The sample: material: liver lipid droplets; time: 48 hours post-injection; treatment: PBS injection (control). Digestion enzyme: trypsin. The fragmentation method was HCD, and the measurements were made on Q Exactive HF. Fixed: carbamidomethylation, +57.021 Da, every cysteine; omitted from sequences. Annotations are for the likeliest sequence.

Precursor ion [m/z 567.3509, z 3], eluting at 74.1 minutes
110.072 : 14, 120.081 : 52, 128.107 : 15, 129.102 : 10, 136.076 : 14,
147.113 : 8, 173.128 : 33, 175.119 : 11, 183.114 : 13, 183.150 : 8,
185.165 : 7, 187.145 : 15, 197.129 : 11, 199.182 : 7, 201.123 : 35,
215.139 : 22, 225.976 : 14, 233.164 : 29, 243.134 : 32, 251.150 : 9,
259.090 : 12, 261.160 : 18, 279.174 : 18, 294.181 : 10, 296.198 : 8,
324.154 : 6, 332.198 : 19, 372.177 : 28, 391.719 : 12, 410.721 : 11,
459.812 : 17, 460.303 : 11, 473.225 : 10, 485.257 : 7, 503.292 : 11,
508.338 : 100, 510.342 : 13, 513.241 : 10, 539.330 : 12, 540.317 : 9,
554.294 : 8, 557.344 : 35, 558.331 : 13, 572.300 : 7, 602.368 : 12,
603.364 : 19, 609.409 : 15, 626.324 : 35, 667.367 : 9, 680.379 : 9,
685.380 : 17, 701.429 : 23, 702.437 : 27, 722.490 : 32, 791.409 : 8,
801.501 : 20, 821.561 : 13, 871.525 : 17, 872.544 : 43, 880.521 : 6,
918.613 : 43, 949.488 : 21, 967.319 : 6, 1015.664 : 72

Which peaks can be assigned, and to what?
y1 +K at 147.113; y4 +LHL at 510.342; y5 +V at 609.409; y6 +L at 722.490; y7 +V at 821.561; y8 +P at 918.613; y8(2+) at 459.812; y9 +P at 1015.664; y9(2+) at 508.338; b2 +VT at 201.123; b5 +LEE at 572.300; b6 +L at 685.380; y1-H2O at 129.102; b2-H2O at 183.114; b3-H2O at 296.198; b6-H2O at 667.367; a2 at 173.128; int(PPV) at 294.181; int(LEE) at 372.177; int(TLEE) at 473.225; int(LEEL) at 485.257; imm(H) at 110.072

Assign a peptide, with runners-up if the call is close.
VTLEELPPVLVLHLK, probability 99%

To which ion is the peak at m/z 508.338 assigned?
That's y9(2+) at m/z 508.338, in other words the last 9 residues (PPVLVLHLK), charge 2+.